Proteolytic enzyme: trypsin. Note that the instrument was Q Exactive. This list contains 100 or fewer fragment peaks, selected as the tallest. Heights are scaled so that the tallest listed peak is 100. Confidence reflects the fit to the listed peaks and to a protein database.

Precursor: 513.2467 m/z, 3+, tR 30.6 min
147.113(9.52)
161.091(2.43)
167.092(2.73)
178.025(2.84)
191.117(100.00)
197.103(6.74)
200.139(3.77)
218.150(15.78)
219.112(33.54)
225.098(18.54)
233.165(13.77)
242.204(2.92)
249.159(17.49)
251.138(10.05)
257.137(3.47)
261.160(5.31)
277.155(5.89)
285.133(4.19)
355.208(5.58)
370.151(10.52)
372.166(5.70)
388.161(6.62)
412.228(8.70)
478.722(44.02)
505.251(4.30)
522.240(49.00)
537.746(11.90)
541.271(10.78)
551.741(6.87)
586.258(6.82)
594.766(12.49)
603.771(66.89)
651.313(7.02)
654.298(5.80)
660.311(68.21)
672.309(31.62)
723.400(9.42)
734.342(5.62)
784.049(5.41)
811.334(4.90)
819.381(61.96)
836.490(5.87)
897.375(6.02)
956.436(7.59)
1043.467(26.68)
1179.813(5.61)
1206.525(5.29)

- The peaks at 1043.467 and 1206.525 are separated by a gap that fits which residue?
  The difference is 163.058, which corresponds to tyrosine (Y), residue mass 163.063.

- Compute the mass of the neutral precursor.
  The value is 1536.718 Da, the product of (m/z − 1.00728) and 3.

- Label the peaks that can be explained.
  {"y1": 147.113, "a2": 191.117, "SH-CO internal": 197.103, "y2-H2O": 200.139, "y2": 218.150, "b2": 219.112, "SH internal": 225.098, "FL-CO internal": 233.165, "LY-CO internal": 249.159, "HF-CO internal": 257.137, "FL internal": 261.160, "LY internal": 277.155, "HF internal": 285.133, "y3": 355.208, "YSH-H2O internal": 370.151, "SHF internal": 372.166, "YSH internal": 388.161, "y4": 412.228, "y8(2+)": 478.722, "y9(2+)": 522.240, "y5": 541.271, "y10-H2O(2+)": 594.766, "y10(2+)": 603.771, "y11-H2O(2+)": 651.313, "y6-H2O": 654.298, "y11(2+)": 660.311, "y6": 672.309, "y7": 819.381, "y8": 956.436, "y9": 1043.467, "y10": 1206.525}

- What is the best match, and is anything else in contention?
  AFLYSHFMEGHAK
Posterior probability: 99%

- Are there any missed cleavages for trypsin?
  None were missed.

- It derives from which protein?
  Transducin/WD40 repeat-like superfamily protein (TWD40-1, F4J0P2), residues 413 to 425; number of other genes with the same peptide: 4.

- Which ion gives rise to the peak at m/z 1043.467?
  That peak, m/z 1043.467, is y9: the last 9 residues (SHFMEGHAK), charge 1+.

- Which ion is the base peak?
  m/z 191.117: a2, the first 2 residues (AF), charge 1+, minus CO.